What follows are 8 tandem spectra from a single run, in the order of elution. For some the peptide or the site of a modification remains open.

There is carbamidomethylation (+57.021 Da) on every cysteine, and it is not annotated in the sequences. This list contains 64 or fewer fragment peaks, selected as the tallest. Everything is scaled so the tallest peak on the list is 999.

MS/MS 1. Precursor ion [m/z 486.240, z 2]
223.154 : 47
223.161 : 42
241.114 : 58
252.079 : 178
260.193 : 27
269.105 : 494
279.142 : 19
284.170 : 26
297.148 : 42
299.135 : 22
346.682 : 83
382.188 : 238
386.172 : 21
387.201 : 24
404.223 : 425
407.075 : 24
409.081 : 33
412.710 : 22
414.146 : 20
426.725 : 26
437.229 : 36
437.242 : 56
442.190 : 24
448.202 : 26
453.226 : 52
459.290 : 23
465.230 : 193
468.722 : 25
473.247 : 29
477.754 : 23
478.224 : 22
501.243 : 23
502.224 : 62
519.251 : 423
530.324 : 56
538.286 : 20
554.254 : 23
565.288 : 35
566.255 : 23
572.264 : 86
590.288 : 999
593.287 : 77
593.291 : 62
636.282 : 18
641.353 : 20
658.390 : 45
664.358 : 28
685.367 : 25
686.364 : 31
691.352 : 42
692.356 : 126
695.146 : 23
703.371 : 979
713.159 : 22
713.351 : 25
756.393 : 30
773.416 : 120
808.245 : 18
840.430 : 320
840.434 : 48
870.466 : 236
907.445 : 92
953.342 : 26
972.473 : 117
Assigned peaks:
ion	m/z
a2	241.11
b2	269.11
y6-H2O	685.37
y6	703.37
Interpretation: HMAEKEAR 50%; or something unlisted 50%
Probably co-isolated: TPDQAAAVAK [z=2] - b4 442.19, y5 459.29, y7 658.39, y8 773.42, y9 870.47

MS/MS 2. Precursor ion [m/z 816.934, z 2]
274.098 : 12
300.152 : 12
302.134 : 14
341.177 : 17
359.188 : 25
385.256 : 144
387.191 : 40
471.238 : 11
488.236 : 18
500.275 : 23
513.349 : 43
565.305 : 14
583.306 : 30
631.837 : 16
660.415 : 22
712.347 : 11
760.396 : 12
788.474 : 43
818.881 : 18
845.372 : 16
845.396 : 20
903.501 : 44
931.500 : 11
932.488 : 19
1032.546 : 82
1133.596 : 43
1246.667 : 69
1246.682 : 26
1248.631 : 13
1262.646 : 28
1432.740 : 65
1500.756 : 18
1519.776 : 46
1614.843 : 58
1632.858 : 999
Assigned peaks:
ion	m/z
y3	385.26
b4	387.19
b5	500.28
y4	513.35
b6-H2O	583.31
y5	660.42
b7-H2O	712.35
y13++	760.40
y6	788.47
b8	845.40
y7	903.50
y8	1032.55
y9	1133.60
y10	1246.68
b11	1248.63
y12	1432.74
y13	1519.78
parent	1632.86
Interpretation: LSGELTEDQFKPLR 99%
Elemental formula: C72H117N19O24; Cleavages seen: 10 of 13; Order not fixed by the main ion series: G3-E4, P12-R14

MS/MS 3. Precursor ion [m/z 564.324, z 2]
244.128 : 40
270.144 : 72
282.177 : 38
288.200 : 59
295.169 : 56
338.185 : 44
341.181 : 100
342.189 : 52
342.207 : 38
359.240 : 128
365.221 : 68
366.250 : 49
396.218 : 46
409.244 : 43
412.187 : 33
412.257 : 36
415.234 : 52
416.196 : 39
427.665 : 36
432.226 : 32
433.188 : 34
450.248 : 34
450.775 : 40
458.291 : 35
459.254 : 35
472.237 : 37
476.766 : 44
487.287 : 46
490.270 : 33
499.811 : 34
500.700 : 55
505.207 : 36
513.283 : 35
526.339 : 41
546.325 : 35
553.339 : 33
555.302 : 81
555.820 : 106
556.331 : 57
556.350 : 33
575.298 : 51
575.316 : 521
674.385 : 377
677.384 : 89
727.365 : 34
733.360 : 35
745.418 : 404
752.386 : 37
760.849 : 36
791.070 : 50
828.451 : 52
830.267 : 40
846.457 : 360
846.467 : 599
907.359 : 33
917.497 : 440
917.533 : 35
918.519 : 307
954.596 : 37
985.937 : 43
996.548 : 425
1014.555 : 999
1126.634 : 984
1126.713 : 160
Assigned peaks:
ion	m/z
ATA internal	244.13
PAT internal	270.14
b3	282.18
y2	288.20
PATA internal	341.18
y3	359.24
b4-H2O	365.22
y9-H2O++	450.25
y9++	459.25
b6	553.34
parent-NH3++	555.82
y5	575.32
y6	674.39
y7	745.42
y8-H2O	828.45
y8	846.47
y9	917.50
y10-H2O	996.55
y10	1014.56
Interpretation: LPATAVTDALR 99%
Elemental formula: C49H86N14O16; Cleavages seen: 8 of 10; Order not fixed by the main ion series: T7-D8, L10-R11

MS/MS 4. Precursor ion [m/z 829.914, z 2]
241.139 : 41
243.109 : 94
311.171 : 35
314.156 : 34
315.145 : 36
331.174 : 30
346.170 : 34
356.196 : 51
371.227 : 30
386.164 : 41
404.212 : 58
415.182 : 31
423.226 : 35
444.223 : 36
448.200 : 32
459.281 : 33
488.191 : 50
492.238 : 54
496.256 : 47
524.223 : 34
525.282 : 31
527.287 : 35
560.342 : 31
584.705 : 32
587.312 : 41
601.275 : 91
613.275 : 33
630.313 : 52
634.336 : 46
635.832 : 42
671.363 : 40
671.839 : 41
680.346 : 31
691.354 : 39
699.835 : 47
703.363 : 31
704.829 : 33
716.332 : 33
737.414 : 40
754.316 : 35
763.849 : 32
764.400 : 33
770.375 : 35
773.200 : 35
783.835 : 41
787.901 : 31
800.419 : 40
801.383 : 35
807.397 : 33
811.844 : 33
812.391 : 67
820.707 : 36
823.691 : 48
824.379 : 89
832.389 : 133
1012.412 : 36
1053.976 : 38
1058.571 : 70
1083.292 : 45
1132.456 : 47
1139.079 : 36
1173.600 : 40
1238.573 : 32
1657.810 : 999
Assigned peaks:
ion	m/z
b3	243.11
y4	404.21
b6	488.19
b7	601.28
y14-H2O++	634.34
y7	703.36
b14-NH3	1238.57
Interpretation: NGAMGGIGGQIEGLDAAK 90%
Elemental formula: C68H115N21O25S; Cleavages seen: 5 of 17; Order not fixed by the main ion series: N1-A3, M4-G6, G8-I11, E12-L14, D15-K18

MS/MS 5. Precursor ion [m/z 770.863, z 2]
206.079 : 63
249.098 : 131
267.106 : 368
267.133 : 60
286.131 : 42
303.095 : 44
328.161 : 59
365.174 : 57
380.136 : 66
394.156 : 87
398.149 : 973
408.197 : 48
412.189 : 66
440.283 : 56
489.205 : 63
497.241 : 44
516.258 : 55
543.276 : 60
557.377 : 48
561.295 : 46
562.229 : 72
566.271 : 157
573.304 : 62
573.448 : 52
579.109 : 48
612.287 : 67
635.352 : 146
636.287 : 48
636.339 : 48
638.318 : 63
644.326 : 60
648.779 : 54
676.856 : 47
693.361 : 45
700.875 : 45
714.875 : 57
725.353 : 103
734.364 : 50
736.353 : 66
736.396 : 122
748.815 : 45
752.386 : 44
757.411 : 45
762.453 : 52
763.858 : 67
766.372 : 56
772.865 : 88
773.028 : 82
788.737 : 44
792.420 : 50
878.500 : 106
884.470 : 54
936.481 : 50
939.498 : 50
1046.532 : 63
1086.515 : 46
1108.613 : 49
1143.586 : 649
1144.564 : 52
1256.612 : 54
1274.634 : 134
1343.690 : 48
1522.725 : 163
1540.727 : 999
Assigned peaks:
ion	m/z
b2-H2O	249.10
b2	267.11
b3-H2O	380.14
b3	398.15
YFT internal	412.19
y5	635.35
y6	736.40
y8	1046.53
y9	1143.59
y10-H2O	1256.61
y10	1274.63
parent	1540.73
Interpretation: EHMPYFTPSYLR 90%
Elemental formula: C72H101N17O19S; Cleavages seen: 5 of 11; Order not fixed by the main ion series: E1-H2, Y5-F6, P8-R12

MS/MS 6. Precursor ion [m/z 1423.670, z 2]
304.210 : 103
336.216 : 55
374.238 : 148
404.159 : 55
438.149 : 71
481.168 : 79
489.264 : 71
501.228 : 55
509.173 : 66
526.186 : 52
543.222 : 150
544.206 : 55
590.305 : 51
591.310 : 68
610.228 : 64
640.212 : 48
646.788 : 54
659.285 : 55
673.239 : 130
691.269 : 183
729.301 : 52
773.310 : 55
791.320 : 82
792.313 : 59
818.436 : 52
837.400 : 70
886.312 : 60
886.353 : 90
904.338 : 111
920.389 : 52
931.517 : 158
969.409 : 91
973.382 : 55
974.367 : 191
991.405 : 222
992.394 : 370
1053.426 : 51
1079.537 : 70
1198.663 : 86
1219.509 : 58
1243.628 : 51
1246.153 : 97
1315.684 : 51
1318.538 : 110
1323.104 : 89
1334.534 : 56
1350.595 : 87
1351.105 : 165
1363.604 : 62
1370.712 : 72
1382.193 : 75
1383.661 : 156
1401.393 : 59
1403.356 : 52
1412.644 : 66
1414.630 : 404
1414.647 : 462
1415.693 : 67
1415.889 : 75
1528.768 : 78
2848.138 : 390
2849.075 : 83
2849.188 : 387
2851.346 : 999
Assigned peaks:
ion	m/z
y4	374.24
y5	489.26
b6-H2O	543.22
b6-NH3	544.21
y6	590.31
b7-NH3	673.24
b8-H2O	773.31
b8	791.32
y8	818.44
y9	931.52
b10-H2O	973.38
b10-NH3	974.37
b10	991.41
y12	1198.66
b13	1318.54
y27++	1323.10
y14	1370.71
parent-H2O++	1414.65
y16	1528.77
Interpretation: SNNSSAETEAPETTGGDGPLLDLTDAGVK 90%
Elemental formula: C116H188N32O51; Cleavages seen: 11 of 28; Order not fixed by the main ion series: S1-N2, N3-T8, E9-A10, P11-T13, T14-G15, G16-D17, G18-L20, D22-L23, A26-K29

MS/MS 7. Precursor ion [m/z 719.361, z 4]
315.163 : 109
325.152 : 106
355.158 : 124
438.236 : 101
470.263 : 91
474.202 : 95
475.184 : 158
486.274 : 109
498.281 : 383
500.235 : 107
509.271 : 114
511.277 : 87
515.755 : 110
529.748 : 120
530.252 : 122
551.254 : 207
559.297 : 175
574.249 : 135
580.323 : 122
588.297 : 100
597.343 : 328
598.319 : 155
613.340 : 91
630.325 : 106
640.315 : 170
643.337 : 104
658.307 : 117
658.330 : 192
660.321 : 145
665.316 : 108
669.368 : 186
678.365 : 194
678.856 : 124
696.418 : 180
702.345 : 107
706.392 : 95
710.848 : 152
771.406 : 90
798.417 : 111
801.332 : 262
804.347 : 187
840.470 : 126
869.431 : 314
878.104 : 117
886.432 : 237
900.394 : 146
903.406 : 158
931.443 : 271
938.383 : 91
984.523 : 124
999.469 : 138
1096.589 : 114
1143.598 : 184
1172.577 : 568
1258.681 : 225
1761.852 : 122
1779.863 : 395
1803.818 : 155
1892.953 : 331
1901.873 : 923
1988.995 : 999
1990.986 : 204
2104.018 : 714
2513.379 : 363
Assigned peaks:
ion	m/z
b5	474.20
y4	498.28
y5-NH3	580.32
y5	597.34
a7	630.33
b7-H2O	640.32
b7	658.33
y6	696.42
y13++	710.85
b8	771.41
y8	840.47
b9	886.43
b11	1096.59
y17-NH3	1761.85
y19	1989.00
y20	2104.02
Interpretation: MLGDGLAIDPLGSTLHAPCDGSVVSVHR 90%
Elemental formula: C122H200N36O40S2; Cleavages seen: 10 of 27; Order not fixed by the main ion series: M1-G5, L6-A7, P10-L11, G12-L15, H16-D20, G21-S22, S25-R28
Probably co-isolated: EQPFDDVETVVVDNMHER [z=3] - y6 801.33, y7 900.39, y8 999.47, y16 1901.87

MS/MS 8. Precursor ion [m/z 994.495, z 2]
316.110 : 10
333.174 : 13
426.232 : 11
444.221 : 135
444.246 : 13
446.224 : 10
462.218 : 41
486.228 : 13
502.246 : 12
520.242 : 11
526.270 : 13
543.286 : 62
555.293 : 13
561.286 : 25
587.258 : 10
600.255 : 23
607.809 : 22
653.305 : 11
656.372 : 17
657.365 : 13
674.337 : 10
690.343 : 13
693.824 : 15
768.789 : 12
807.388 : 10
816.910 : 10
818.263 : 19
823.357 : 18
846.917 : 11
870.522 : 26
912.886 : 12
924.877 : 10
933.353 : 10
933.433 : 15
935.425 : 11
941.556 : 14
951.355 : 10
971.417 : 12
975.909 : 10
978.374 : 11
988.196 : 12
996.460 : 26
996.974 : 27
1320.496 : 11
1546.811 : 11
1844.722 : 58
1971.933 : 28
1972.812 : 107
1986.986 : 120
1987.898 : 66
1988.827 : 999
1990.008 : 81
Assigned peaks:
ion	m/z
y4	444.22
y5-NH3	526.27
y5	543.29
y6	656.37
y9	941.56
Interpretation: GGSWICTGLDATIIVPGDR 60%; or something unlisted 40%

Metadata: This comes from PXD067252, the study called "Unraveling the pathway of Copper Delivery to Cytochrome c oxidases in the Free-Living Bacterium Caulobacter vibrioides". The specimen is from Caulobacter vibrioides NA1000. The sample: strain: NA1000; material: whole cells. The digest was prepared with trypsin. Recorded on timsTOF Pro.